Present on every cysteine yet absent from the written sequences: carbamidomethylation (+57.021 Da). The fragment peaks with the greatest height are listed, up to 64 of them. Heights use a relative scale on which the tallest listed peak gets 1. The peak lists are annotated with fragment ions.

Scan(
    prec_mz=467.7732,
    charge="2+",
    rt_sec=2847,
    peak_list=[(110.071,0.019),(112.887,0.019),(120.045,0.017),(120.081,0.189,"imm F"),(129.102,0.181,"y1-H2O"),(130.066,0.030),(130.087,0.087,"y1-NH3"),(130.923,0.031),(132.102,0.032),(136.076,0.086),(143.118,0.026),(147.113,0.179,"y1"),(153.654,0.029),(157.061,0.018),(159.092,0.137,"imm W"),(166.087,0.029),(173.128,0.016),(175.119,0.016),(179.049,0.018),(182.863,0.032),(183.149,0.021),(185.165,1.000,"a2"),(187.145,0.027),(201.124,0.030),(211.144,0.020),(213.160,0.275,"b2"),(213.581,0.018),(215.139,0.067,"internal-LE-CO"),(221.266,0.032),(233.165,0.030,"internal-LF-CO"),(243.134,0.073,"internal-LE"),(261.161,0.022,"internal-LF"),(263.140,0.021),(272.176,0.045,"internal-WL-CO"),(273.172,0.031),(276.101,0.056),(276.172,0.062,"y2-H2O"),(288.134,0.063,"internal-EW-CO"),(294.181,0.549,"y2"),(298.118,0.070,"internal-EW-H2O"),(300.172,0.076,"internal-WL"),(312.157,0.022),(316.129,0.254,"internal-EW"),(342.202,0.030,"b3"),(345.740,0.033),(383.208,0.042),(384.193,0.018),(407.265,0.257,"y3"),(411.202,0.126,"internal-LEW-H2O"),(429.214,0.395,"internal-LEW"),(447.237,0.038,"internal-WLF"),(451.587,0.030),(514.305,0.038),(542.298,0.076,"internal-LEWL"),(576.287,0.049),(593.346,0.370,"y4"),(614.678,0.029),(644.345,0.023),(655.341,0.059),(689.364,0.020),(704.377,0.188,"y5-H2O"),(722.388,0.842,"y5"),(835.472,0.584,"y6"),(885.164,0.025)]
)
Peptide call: VLEWLFK
ID confidence: 99%
Not ruled out: none
Monoisotopic mass: 933.5324 Da | Intensity explained: 86% | Bond coverage: 6 of 6 | Protein match: Citrate synthase, mitochondrial (CIT1, P00890) | Residues: 319-325

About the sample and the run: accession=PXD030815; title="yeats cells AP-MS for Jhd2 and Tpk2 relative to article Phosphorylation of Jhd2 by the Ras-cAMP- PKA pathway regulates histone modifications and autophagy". Organism: Saccharomyces cerevisiae. Experimental condition: material: affinity-purified protein complexes from cell lysate; medium: YPD rich medium; time: grown to OD600 1.0; extract: anti-FLAG or IgG bead affinity purification, on-bead trypsin digest. Digestion enzyme: trypsin. Tandem mass spectra were obtained on Q Exactive HF by means of HCD fragmentation.